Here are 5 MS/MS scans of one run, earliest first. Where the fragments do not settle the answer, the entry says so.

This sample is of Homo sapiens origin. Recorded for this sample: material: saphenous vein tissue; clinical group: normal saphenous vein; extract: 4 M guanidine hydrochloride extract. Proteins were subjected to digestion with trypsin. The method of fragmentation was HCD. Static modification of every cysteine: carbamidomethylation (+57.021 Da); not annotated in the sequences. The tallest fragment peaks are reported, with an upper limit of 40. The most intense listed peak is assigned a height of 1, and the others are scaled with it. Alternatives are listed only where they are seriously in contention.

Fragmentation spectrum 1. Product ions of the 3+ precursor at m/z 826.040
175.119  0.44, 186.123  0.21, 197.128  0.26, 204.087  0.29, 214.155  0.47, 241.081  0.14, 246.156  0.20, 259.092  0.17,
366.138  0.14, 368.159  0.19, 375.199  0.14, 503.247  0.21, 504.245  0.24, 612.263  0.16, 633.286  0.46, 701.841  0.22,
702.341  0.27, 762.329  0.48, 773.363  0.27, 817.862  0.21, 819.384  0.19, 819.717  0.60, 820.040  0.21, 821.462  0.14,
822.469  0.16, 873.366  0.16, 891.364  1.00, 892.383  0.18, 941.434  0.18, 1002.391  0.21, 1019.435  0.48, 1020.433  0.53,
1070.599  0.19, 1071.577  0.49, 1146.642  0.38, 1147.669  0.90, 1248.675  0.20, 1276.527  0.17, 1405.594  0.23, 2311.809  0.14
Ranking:
1) QLEEEKNSLQEQQEEEEEAR selected as M+1 (uncertain)
2) QLEEEKNSLQ[Deamidated]EQQEEEEEAR (outside chance)
3) QLEEEKN[Deamidated]SLQEQQEEEEEAR (outside chance)
Protein: Myosin-10 (MYH10, P35580)
Ion assignments (best match):
  175.119 y1
  214.155 a2
  241.081 internal EE-H2O
  246.156 y2
  259.092 internal EE
  375.199 y3
  504.245 y4
  612.263 b5-NH3
  633.286 y5
  762.329 y6
  819.717 p-H2O+++
  820.040 p-NH3+++
  873.366 y7-H2O
  891.364 y7
  941.434 b8-NH3
  1002.391 y8-NH3
  1019.435 y8
  1020.433 y8 iso1
  1276.527 y10

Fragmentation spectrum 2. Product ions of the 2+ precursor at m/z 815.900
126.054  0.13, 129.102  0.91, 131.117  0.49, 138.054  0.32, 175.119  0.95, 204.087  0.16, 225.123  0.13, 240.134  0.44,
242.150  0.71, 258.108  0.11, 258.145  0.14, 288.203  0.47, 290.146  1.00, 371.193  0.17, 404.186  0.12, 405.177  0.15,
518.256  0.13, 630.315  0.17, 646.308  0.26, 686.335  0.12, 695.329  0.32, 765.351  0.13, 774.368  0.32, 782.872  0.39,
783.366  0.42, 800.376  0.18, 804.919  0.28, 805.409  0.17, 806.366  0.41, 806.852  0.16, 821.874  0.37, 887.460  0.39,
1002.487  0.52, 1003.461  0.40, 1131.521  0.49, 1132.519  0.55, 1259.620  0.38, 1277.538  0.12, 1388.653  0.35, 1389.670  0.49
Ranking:
1) LQEKEDLQELNDR selected as M+1 (probable)
Protein: Prelamin-A/C (LMNA, P02545)
Ion assignments:
  175.119 y1
  225.123 b2-NH3
  240.134 internal EK-H2O
  242.150 b2
  258.108 internal QE
  258.145 internal EK
  290.146 y2
  371.193 b3
  404.186 y3
  630.315 y10++
  646.308 y5
  686.335 y11-NH3++
  774.368 y6
  887.460 y7
  1002.487 y8
  1131.521 y9
  1132.519 y9 iso1
  1259.620 y10
  1388.653 y11

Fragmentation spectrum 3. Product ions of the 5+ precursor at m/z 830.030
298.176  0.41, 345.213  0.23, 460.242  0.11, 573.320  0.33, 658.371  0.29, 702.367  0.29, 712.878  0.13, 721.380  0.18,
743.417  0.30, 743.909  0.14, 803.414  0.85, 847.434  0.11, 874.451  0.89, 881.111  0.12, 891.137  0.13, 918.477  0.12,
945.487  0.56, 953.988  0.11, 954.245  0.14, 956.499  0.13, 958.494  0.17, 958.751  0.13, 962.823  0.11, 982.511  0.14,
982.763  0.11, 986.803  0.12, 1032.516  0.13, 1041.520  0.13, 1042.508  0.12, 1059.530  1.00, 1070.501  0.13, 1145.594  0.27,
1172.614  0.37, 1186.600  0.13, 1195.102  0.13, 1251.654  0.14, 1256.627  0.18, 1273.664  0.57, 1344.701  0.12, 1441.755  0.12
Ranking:
1) TTLTGLRPGTEYGIGVSAVKEDKESNPATINAATELDTPK selected as M+1 (uncertain)
2) TTLTGLRPGTEYGIGVSAVKEDKESN[Deamidated]PATINAATELDTPK (outside chance)
Protein: Tenascin (TNC, P24821)
Ion assignments (best match):
  298.176 b3-H2O
  345.213 y3
  460.242 y4
  573.320 y5
  702.367 y6
  721.380 y14++
  803.414 y7
  874.451 y8
  945.487 y9
  1041.520 y10-H2O
  1042.508 y10-NH3
  1059.530 y10
  1172.614 y11
  1256.627 y12-NH3
  1273.664 y12
  1344.701 y13
  1441.755 y14

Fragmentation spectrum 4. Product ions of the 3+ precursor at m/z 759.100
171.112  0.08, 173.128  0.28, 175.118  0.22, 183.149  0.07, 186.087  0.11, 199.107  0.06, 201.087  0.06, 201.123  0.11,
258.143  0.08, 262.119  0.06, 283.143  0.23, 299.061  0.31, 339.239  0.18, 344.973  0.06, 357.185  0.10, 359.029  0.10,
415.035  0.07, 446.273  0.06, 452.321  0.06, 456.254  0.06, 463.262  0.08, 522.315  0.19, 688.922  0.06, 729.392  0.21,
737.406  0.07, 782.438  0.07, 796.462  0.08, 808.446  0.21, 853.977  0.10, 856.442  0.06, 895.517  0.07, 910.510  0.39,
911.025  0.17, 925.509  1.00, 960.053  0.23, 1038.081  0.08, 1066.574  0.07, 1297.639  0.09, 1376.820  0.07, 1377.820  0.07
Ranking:
1) [Carbamyl]-GQKVLDSGAPIKIPVGPETLGR (probable)
Protein: ATP synthase F(1) complex subunit beta, mitochondrial (ATP5F1B, P06576)
Ion assignments:
  171.112 internal LG
  175.118 y1
  339.239 internal PIK
  357.185 b3
  446.273 y4
  452.321 internal PIKI
  456.254 b4
  463.262 y9++
  688.922 y13++
  729.392 y7
  796.462 y16++
  853.977 y17++
  910.510 y18++
  925.509 y9
  960.053 y19++
  1376.820 y13
  1377.820 y13 iso1

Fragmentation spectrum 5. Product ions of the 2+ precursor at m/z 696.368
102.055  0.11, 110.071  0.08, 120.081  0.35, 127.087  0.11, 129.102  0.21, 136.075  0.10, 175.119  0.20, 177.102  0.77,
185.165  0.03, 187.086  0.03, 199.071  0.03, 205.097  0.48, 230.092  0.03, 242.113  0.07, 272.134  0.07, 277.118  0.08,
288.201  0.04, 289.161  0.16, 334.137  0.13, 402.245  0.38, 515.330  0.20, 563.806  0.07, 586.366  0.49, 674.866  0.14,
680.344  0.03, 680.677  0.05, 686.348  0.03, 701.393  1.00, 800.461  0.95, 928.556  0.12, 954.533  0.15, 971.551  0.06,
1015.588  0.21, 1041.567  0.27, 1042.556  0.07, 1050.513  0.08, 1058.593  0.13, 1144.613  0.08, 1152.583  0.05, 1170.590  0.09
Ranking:
1) [Carbamyl]-GFESKVDAILNR (uncertain)
2) GFESK[Carbamyl]VDAILNR (uncertain)
The doubt is over which residue is modified.
Protein: Collagen alpha-3(VI) chain (COL6A3, P12111)
Ion assignments (best match):
  102.055 Imm-E
  120.081 Imm-F
  175.119 y1
  230.092 b2-H2O
  272.134 y2-NH3
  277.118 internal FE
  289.161 y2
  402.245 y3
  515.330 y4
  586.366 y5
  701.393 y6
  800.461 y7
  928.556 y8
  1015.588 y9